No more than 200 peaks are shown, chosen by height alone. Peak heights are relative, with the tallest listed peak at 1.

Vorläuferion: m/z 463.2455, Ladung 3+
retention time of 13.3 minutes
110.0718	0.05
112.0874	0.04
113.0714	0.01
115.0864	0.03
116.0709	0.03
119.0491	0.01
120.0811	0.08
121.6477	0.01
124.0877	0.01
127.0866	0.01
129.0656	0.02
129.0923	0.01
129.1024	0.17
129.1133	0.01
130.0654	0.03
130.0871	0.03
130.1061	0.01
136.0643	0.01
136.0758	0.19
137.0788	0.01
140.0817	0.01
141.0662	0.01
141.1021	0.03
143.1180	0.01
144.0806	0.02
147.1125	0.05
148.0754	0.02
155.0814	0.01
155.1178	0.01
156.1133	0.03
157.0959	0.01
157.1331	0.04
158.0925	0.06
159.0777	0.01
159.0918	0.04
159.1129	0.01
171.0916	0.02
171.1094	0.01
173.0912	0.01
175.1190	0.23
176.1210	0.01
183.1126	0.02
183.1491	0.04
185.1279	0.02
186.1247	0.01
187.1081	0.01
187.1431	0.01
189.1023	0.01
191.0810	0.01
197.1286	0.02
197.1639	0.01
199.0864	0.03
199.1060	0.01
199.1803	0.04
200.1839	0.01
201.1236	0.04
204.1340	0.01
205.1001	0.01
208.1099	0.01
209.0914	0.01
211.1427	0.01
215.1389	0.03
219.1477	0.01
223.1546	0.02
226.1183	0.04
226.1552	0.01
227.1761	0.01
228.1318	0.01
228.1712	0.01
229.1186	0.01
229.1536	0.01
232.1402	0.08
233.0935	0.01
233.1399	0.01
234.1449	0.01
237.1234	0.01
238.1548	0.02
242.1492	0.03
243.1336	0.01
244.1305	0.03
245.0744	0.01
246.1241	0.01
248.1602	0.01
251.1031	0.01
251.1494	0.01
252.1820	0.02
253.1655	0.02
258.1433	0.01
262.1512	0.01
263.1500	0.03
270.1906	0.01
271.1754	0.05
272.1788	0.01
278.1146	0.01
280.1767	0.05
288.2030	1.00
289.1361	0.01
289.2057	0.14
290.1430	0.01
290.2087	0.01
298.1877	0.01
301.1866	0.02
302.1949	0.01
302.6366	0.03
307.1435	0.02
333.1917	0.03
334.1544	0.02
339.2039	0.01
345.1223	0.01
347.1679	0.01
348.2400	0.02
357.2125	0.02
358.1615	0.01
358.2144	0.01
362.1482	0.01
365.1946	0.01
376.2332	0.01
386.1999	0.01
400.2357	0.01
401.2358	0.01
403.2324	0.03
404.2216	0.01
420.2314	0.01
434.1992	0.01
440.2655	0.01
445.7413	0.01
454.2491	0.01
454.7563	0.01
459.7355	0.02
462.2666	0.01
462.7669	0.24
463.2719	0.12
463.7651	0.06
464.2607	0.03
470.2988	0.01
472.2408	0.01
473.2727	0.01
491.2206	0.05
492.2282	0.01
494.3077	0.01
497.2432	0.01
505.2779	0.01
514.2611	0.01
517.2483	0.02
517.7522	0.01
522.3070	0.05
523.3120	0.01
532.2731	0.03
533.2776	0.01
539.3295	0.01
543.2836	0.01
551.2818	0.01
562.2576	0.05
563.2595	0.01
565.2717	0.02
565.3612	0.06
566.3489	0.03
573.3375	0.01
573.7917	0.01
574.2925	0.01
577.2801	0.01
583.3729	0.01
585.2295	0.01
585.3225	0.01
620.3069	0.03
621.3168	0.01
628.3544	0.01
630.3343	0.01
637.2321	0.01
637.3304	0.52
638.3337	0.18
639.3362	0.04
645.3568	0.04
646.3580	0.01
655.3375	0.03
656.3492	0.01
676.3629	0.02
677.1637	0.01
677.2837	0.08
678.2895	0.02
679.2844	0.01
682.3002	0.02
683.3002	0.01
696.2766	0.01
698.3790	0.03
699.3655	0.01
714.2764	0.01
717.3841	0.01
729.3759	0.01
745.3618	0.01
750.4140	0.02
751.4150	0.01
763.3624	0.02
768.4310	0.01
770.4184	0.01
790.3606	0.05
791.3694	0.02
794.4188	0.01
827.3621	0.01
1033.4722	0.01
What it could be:
- GALIDKLDAGSDGR [99%]
Monoisotopic mass: 1386.7103 Da; Cleavages seen: 12 of 13; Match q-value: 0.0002
Annotated peaks: 112.0874 is imm R-17; 129.0656 is b(2); 129.1133 is imm R; 158.0925 is y(1)-17; 175.1190 is y(1); 176.1210 is y(1) iso1; 209.0914 is y(4)-17^2+; 232.1402 is y(2); 242.1492 is b(3); 347.1679 is y(3); 434.1992 is y(4); 459.7355 is y(9)^2+; 491.2206 is y(5); 492.2282 is y(5) iso1; 517.2483 is y(10)^2+; 517.7522 is y(10)^2+ iso1; 562.2576 is y(6); 563.2595 is y(6) iso1; 565.2717 is y(11)-17^2+; 573.7917 is y(11)^2+; 574.2925 is y(11)^2+ iso1; 630.3343 is y(12)^2+; 677.2837 is y(7); 678.2895 is y(7) iso1; 790.3606 is y(8); 791.3694 is y(8) iso1

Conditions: The biological material was derived from Brachypodium distachyon. Experimental condition: material: leaf; health: healthy; extract: co-immunoprecipitation eluate, in-gel trypsin digest. Protease for the digest: trypsin. For these measurements the instrument was Q Exactive HF and fragmentation was done by HCD.